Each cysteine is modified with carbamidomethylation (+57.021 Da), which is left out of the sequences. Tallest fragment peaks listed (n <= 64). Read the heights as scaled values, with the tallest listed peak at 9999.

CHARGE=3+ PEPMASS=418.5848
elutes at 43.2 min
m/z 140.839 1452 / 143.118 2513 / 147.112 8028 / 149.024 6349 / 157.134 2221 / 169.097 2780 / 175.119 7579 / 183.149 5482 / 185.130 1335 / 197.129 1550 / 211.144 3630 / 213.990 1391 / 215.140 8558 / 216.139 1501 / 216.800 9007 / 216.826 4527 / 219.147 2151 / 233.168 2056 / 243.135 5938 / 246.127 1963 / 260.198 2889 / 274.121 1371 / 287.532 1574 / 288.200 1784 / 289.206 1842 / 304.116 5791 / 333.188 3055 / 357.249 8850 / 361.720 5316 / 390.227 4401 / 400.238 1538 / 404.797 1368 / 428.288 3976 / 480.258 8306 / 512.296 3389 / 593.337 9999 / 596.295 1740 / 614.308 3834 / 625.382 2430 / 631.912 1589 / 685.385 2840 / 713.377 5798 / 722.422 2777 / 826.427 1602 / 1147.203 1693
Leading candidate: CIRPSVLAPLK, firm, 99%
Calculated monoisotopic mass: 1252.7326 Da
Error: +0.0 ppm
Share of listed intensity explained: 24%
Cleavages seen: 7 of 10
Measured neutral mass: 1252.733 Da
Residues whose order the peaks leave open: C1-I2, R3-S5
Peak assignments:
  357.249 y3
  147.112 y1
  713.377 b6
  428.288 y4
  614.308 b5
  260.198 y2
  685.385 a6
  246.127 a2
  596.295 b5-H2O
  274.121 b2

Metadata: The sample under study is from Bos taurus. Experimental condition: material: anterior pituitary; time: 21 weeks of age. Protease for the digest: trypsin. Acquired on Q Exactive HF with HCD.